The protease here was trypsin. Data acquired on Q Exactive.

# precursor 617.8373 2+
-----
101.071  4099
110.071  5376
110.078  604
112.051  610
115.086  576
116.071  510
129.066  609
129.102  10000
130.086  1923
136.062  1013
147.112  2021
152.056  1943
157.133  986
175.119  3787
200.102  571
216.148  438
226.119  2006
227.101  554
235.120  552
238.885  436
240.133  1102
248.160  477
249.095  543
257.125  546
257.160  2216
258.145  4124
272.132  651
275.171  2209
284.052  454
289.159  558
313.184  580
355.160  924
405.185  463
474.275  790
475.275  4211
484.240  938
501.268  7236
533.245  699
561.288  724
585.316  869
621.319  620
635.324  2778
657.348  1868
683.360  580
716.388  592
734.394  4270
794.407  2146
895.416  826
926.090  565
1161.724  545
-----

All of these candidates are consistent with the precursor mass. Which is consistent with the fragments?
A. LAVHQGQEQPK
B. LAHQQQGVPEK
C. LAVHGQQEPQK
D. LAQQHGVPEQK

D: LAQQHGVPEQK.

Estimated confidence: probable
Fragment matches: 147.112 -> y1+, 275.171 -> y2+, 501.268 -> y4+, 657.348 -> y6+, 794.407 -> y7+, 561.288 -> y10++, 313.184 -> b3+, 635.324 -> b6+, 734.394 -> b7+, 129.102 -> y1-H2O+, 130.086 -> y1-NH3+, 257.160 -> y2-H2O+, 258.145 -> y2-NH3+, 484.240 -> y4-NH3+, 716.388 -> b7-H2O+, 157.133 -> a2+, 200.102 -> int AQ, 227.101 -> int PE, 257.125 -> int QQ, 355.160 -> int PEQ, 101.071 -> imm Q, 110.071 -> imm H